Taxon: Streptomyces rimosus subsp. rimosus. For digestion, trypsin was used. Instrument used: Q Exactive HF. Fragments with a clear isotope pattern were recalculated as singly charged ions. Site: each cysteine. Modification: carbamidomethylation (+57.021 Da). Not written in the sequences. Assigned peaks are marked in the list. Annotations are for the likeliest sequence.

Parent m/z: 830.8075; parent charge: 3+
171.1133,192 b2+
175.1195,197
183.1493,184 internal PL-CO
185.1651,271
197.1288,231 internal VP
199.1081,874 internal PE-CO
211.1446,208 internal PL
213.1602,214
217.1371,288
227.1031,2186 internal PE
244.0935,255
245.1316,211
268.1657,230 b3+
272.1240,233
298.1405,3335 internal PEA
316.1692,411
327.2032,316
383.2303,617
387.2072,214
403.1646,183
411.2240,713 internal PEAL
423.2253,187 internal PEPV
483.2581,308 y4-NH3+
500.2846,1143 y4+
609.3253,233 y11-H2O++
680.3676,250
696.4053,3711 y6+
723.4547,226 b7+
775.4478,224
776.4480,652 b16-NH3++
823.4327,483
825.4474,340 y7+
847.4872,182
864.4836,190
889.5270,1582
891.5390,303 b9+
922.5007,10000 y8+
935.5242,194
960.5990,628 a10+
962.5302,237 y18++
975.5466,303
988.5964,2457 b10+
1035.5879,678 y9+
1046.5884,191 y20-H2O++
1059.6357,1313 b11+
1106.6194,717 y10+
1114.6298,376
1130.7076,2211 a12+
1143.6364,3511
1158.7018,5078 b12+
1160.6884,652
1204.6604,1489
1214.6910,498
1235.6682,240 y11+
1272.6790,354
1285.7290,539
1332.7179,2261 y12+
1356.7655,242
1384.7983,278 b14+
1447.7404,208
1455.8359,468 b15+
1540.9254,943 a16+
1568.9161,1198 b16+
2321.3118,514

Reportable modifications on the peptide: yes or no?
No, none to report.

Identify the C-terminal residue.
Valine (V).

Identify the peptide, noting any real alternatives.
VAPLSVRPAPAVPEALPEPVPERV
P(correct): 0.99

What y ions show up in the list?
y4, y6, y7, y8, y9, y10, y11, y12 and y18.